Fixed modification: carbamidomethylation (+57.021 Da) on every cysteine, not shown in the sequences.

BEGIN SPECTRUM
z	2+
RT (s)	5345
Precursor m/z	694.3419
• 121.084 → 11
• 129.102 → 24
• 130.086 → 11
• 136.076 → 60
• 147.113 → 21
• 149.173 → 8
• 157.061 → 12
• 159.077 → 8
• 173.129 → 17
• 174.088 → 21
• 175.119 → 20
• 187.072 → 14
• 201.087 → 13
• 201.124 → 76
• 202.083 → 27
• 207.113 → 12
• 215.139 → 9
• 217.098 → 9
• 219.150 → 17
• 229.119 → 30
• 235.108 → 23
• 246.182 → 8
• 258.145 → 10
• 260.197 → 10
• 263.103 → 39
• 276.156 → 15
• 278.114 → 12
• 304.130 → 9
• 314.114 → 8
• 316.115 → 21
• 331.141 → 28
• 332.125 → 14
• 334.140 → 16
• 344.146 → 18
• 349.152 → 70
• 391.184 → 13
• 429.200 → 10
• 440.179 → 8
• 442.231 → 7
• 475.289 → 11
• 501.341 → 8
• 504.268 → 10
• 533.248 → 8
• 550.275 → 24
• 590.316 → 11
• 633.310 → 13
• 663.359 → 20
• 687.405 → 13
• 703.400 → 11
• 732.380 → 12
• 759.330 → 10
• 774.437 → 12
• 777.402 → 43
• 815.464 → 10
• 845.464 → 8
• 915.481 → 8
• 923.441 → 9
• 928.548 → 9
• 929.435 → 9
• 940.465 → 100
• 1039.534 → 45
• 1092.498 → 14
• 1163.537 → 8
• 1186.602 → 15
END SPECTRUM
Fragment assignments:
m/z 175.119: y1
m/z 550.275: y4
m/z 663.359: y5
m/z 777.402: y6
m/z 940.465: y7
m/z 1039.534: y8
m/z 1186.602: y9
m/z 202.083: b2
m/z 349.152: b3
m/z 533.248: y4-17
m/z 923.441: y7-17
m/z 331.141: b3-18
m/z 332.125: b3-17
m/z 174.088: a2
m/z 207.113: int(SF-28)
m/z 217.098: int(SF-18)
m/z 235.108: int(SF)
m/z 278.114: int(YN)
m/z 136.076: imm(Y)
Assignment: NSFVYNLNNFR [99%]
Theoretical neutral mass: 1386.6680 Da
Intensity explained: 47%
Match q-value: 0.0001
Source protein: Tetratricopeptide repeat protein (HMPREF0397_0523, D5RBD8)
Location: 125-135
Precursor neutral mass: 1386.669 Da
Looks chimeric with: DLDAELVEIDEK (2+, m/z 694.84): y1 147.113, b2 229.119, y2 276.156, b3 344.146, y3 391.184, y4 504.268, y5 633.310, y6 732.380, y7 845.464

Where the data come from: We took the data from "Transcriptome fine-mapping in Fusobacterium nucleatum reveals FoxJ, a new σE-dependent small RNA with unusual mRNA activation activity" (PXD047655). Organism: Fusobacterium nucleatum subsp. nucleatum ATCC 23726. Digestion was done with trypsin. The instrument was Orbitrap Fusion, and the fragmentation method was HCD.